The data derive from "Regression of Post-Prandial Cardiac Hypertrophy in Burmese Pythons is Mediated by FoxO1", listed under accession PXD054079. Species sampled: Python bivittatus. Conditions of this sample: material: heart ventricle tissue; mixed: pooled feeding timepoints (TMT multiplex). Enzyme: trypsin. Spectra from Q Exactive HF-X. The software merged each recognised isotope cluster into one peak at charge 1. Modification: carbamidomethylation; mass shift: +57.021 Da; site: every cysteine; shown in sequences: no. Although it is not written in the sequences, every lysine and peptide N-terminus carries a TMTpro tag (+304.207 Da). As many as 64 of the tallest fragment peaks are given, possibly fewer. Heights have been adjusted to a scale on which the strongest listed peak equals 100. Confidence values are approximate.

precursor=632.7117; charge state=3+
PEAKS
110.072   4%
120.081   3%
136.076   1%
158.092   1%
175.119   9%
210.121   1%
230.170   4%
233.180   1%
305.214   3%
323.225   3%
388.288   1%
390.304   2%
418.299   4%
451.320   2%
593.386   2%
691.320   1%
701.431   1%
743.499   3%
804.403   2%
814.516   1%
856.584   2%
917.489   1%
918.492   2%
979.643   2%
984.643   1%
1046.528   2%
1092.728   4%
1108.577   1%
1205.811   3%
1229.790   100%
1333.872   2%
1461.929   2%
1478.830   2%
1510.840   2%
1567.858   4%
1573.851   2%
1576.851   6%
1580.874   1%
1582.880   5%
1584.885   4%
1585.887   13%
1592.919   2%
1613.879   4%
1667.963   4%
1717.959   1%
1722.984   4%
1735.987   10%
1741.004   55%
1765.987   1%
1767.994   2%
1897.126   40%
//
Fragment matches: 175.119 is y1 +R, 691.320 is y5, 804.403 is y6 +L, 917.489 is y7 +L, 1046.528 is y8 +E, 1478.830 is y9 +K, 418.299 is b1 +I, 979.643 is b3 +KE, 1092.728 is b4 +L, 1205.811 is b5 +L, 1333.872 is b6 +Q, 1461.929 is b7 +Q, 158.092 is y1-NH3, 390.304 is a1, 305.214 is whole tag
Sequence: IKELLQQMER
Posterior probability: 90%
Close rivals: n/a
Modified residues: only the fixed ones; Molecular formula: C71[13C]14H148N18[15N]4O23S; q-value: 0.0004; From protein: Glutathione S-transferase LANCL1 (LANCL1, A0A9F2KTU8); Residues: 40-49